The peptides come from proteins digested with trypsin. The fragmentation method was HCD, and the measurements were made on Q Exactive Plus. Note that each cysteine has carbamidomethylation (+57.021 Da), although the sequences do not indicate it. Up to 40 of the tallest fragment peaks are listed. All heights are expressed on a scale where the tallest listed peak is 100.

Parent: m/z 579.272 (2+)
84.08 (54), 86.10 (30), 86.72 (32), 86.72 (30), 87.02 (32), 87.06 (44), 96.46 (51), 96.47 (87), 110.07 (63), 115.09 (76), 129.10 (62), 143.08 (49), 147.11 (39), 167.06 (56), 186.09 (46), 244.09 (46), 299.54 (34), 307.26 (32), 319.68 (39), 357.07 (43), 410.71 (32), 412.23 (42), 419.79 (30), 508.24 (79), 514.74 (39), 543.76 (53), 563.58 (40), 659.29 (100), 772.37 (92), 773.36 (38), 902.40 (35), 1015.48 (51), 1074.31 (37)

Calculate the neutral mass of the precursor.
1156.529 Da. Working: subtract the proton mass 1.00728 from the m/z, then multiply by 2.

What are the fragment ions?
immonium K-NH3	84.08
immonium L/I	86.10
immonium N	87.06
immonium H	110.07
a2	115.09
y1-H2O	129.10
b2	143.08
y1	147.11
internal AN	186.09
internal NE	244.09
y3	412.23
y8 2+	508.24
y9 2+	543.76
y6	772.37
y8	1015.48

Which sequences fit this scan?
AANELCSHQK
Match probability: 0.99

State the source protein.
Proteasome subunit alpha type (WBGene00089599, A0A8R1U1M2, Pristionchus pacificus), residues 52 to 61.

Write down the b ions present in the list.
b2.

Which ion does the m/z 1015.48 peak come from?
The peak at m/z 1015.48 is the ion y8, which here means the last 8 residues (NELCSHQK), charge 1+.

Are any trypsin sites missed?
None present.